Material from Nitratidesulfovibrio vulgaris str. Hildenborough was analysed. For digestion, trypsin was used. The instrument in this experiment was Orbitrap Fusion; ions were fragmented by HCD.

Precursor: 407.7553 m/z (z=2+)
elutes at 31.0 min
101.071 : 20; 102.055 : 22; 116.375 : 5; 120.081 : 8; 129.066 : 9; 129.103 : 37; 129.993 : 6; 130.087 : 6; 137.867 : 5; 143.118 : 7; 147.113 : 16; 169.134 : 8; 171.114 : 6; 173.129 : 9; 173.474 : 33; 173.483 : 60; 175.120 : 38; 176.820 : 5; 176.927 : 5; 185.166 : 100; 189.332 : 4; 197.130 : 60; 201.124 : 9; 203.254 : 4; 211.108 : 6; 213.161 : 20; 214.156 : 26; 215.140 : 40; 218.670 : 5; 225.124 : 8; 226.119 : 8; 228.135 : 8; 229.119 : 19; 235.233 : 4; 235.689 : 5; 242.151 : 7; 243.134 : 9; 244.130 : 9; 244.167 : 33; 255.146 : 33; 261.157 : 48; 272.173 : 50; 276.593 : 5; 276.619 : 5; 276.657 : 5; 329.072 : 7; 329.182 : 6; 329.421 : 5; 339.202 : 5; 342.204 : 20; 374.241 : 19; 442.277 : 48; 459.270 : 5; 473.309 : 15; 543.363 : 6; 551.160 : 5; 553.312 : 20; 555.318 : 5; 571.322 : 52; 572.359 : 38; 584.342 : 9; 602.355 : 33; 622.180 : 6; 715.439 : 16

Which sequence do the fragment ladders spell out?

The precursor has m/z 407.7553 and charge 2+, which gives a neutral mass of 813.496 Da.

In the y series, reading runs from the C-terminus and begins at water plus a proton (19.018):
y1 147.113: +128.095 = K
y2 261.157: +114.044 = N
y3 374.241: +113.084 = L/I
y4 473.309: +99.068 = V
y5 602.355: +129.046 = E
y6 715.439: +113.084 = L/I
MH+ - last y ion: 99.06 = V

The b series is read from the N-terminus and starts from a proton (1.007):
b2 213.161: +212.154 = a gap that could be L/I + V
b3 342.204: +129.043 = E

The peptide comes out as VIEVLNK, calculated mass 813.496 Da. Caveat: nothing in these steps tells L from I.

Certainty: 99%
Fragment assignments: y1 = 147.113 | y2 = 261.157 | y3 = 374.241 | y4 = 473.309 | y5 = 602.355 | y6 = 715.439 | b2 = 213.161 | b3 = 342.204 | y1-H2O = 129.103 | y1-NH3 = 130.087 | y2-NH3 = 244.130 | y5-H2O = 584.342 | a2 = 185.166 | immonium E = 102.055